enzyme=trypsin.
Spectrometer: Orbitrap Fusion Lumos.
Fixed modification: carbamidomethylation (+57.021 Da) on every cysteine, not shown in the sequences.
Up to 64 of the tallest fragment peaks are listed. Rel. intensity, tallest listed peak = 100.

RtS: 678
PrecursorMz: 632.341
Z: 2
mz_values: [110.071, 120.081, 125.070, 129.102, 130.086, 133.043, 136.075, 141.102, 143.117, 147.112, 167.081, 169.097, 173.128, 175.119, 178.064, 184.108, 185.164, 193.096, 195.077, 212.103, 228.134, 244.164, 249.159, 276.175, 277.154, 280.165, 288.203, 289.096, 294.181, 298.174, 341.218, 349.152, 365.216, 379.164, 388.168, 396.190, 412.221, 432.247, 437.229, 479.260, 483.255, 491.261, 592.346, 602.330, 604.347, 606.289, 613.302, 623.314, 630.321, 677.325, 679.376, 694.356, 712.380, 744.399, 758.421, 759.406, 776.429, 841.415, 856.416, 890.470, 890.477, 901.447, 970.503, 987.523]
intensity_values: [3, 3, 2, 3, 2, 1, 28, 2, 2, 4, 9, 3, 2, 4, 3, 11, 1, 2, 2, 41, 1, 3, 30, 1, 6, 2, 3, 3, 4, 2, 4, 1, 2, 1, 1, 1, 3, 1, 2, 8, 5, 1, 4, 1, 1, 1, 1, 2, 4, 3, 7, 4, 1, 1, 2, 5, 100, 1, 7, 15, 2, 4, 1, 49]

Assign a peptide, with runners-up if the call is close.
1. YLPNPSLNAFK (99%)

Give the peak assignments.
mz,ion
120.081,Imm-F
129.102,y1-H2O
130.086,y1-NH3
136.075,Imm-Y
147.112,y1
184.108,internal-PN-CO
212.103,internal-PN
228.134,internal-LN
249.159,a2
277.154,b2
280.165,internal-PSL-H2O
294.181,y2
298.174,internal-PSL
365.216,y3
396.190,internal-PNPS
412.221,internal-NPSL
437.229,y8-NH3++
479.260,y4
483.255,internal-PSLNA
592.346,y5
623.314,internal-PNPSLN
630.321,internal-PSLNAF
679.376,y6
758.421,y7-H2O
759.406,y7-NH3
776.429,y7
890.470,y8
970.503,b9
987.523,y9

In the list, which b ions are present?
b2 and b9.

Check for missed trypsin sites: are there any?
Count: 0.

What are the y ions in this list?
y1, y2, y3, y4, y5, y6, y7, y8 and y9.